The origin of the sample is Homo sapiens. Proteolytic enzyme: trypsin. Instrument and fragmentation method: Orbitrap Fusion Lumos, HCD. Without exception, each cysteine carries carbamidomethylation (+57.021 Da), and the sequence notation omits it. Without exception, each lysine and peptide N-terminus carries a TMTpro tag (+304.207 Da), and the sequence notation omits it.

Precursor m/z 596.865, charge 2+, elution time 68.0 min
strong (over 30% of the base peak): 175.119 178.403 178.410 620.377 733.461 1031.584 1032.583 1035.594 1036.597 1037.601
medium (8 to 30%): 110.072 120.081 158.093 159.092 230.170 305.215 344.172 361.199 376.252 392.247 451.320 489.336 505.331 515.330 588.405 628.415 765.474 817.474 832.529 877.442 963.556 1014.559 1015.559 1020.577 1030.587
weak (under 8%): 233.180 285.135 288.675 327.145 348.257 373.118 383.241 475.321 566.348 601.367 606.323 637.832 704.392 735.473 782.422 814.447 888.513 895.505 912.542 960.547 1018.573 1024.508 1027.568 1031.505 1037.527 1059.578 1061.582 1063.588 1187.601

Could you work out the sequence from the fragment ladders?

Precursor: m/z 596.865; charge: 2+; neutral mass: 1191.715 Da.

y ladder from the C-terminus, baseline water + proton = 19.018:
y1 175.119: +156.101 = R
y2 361.199: +186.080 = W
y ion 704.392: +343.193 = a gap, not read here
y ion 817.474: +113.082 = L/I
Going from the last y ion to the whole peptide (MH+): 375.25 = A with the terminal +304.21

b series | from N-terminus | start H+ (1.007):
b1 376.252: +375.245 = A with the terminal +304.21
b2 489.336: +113.084 = L/I
b3 620.377: +131.041 = M
b4 733.461: +113.084 = L/I
b5 832.529: +99.068 = V
Subtracting water and the last b ion from MH+: 342.18 = perhaps R + W (order unknown)

The sequence assigned to this spectrum is AIMLVWR, and its computed mass is 1191.712 Da. The ladders do not distinguish L from I.

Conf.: 99%
Annotation: [(158.093, "y1-NH3"), (159.092, "imm. W"), (175.119, "y1"), (305.215, "whole tag"), (344.172, "y2-NH3"), (348.257, "a1"), (361.199, "y2"), (376.252, "b1"), (489.336, "b2"), (620.377, "b3"), (704.392, "y5"), (733.461, "b4"), (817.474, "y6"), (832.529, "b5")]